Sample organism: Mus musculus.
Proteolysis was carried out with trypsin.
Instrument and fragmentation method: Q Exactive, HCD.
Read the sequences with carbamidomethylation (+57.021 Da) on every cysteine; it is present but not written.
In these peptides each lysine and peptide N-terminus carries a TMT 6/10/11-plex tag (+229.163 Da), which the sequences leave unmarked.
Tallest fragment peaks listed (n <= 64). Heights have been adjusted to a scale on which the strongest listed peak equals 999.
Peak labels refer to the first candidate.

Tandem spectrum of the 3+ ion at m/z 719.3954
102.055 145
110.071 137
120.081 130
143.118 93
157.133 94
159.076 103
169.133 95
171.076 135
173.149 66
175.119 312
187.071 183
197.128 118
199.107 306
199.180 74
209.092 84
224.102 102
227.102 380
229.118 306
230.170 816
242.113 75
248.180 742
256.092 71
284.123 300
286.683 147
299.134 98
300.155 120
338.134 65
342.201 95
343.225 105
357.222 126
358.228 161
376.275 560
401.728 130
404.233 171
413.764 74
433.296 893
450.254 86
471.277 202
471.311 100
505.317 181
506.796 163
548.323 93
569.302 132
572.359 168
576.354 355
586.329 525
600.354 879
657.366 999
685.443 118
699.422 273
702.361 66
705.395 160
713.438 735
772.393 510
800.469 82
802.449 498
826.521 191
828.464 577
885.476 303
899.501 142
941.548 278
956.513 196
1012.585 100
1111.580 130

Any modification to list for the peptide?
No modifications to list.

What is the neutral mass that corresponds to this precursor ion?
With 1.00728 as the proton mass, (m/z − 1.00728) × 3 = 2155.164 Da.

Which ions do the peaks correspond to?
175.119 = y1; 230.170 = intact tag; 284.123 = internal DAP; 299.134 = internal PSN; 300.155 = internal IDA; 342.201 = internal IID; 404.233 = b2; 569.302 = y5-NH3; 572.359 = a4; 586.329 = y5; 600.354 = b4; 657.366 = y6; 685.443 = a5; 713.438 = b5; 772.393 = y7; 826.521 = b6; 885.476 = y8; 941.548 = b7; 956.513 = y9; 1012.585 = b8

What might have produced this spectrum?
  SSPVIIDASTAIDAPSNLR (99%)

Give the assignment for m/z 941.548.
The identity of the m/z 941.548 peak is b7: the first 7 residues (SSPVIID), charge 1+.

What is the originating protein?
Fibronectin (Fn1, P11276), residues 1982 to 2000.

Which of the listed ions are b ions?
b2, b4, b5, b6, b7 and b8.